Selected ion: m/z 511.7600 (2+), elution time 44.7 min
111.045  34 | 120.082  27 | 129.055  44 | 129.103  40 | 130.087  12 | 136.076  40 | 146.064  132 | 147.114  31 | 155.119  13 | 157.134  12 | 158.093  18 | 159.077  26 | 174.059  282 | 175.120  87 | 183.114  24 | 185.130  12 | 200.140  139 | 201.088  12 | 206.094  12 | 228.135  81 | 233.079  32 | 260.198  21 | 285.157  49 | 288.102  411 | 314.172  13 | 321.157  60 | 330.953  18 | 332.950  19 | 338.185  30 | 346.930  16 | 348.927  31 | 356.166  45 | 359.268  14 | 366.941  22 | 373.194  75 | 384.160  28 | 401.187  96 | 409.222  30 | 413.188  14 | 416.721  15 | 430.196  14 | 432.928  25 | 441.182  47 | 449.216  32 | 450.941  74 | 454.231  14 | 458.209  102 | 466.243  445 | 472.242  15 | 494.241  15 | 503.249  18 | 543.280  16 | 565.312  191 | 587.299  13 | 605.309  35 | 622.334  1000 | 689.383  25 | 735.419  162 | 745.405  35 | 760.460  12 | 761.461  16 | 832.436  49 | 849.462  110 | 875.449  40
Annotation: [(136.076, "Imm-Y"), (146.064, "a1"), (158.093, "y1-NH3"), (174.059, "b1"), (175.120, "y1"), (200.140, "internal NL-CO"), (228.135, "internal NL"), (285.157, "internal NLG"), (288.102, "b2"), (321.157, "y2-NH3"), (338.185, "y2"), (373.194, "a3"), (384.160, "b3-NH3"), (401.187, "b3"), (409.222, "y3"), (416.721, "y8-NH3++"), (441.182, "b4-NH3"), (449.216, "y4-NH3"), (458.209, "b4"), (466.243, "y4"), (503.249, "precursor-NH3++"), (565.312, "y5"), (605.309, "y6-NH3"), (622.334, "y6"), (735.419, "y7"), (832.436, "y8-NH3"), (849.462, "y8")]
Assignment: [+42.0106]-MNLGVGAYR
Est. probability: 0.99
Monoisotopic mass: 1021.5015 Da | Intensity explained: 81% | Bond coverage: 8 of 8 | Taxon: Homo sapiens | Neutral mass: 1021.505 Da | Order not shown by the fragments: none

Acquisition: Taxonomy: Homo sapiens. The digest was prepared with trypsin. The spectra were recorded with HCD fragmentation.